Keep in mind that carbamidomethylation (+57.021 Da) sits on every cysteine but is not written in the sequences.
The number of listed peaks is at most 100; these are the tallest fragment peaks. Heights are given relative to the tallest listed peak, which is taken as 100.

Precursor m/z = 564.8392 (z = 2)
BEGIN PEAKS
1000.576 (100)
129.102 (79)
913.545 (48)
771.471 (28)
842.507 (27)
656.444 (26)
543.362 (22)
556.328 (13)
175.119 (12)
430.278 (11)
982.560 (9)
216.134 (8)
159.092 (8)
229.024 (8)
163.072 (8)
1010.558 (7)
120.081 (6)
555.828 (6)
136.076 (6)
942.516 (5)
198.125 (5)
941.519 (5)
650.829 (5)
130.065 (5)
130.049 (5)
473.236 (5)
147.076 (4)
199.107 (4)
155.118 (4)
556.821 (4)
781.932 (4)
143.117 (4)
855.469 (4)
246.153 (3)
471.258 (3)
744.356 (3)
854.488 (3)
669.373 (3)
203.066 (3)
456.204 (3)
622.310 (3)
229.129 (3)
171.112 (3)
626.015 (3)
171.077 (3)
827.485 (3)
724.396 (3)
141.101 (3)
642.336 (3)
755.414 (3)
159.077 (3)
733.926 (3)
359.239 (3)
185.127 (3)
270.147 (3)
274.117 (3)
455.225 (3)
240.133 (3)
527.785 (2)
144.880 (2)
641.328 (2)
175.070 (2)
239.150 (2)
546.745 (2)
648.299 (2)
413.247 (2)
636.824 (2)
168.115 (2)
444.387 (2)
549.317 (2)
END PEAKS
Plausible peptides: {"KSAADIIALAR": 0.99}
Modifications: none
Formula: C49H89N15O15
Calculated mass: 1127.6663 Da
Error: -2.1 ppm
Intensity explained: 58%
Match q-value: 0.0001
Protein match: Dihydropyrimidinase-related protein 1 (CRMP1, Q14194)
Protein positions: 258-268
Organism: Homo sapiens
Neutral mass: 1127.664 Da
Order taken from the database: none
Ions assigned:
m/z 1000.576: y10
m/z 913.545: y9
m/z 771.471: y7
m/z 842.507: y8
m/z 656.444: y6
m/z 543.362: y5
m/z 556.328: precursor-NH3++
m/z 175.119: y1
m/z 430.278: y4
m/z 982.560: y10-H2O
m/z 216.134: b2
m/z 198.125: b2-H2O
m/z 473.236: b5
m/z 199.107: b2-NH3
m/z 246.153: y2
m/z 456.204: b5-NH3
m/z 229.129: y2-NH3
m/z 159.077: SA internal
m/z 359.239: y3
m/z 185.127: IA internal
m/z 270.147: b3-NH3
m/z 455.225: b5-H2O
m/z 413.247: y4-NH3

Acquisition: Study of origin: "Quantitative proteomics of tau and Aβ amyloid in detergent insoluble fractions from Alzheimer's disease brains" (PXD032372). Organism: Homo sapiens. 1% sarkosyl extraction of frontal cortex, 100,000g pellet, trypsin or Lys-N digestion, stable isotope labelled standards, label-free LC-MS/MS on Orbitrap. Sample conditions: material: frontal cortex; clinical group: Alzheimer's disease. Protein cleavage by Lys-N. Spectra were recorded on Orbitrap Eclipse using HCD fragmentation.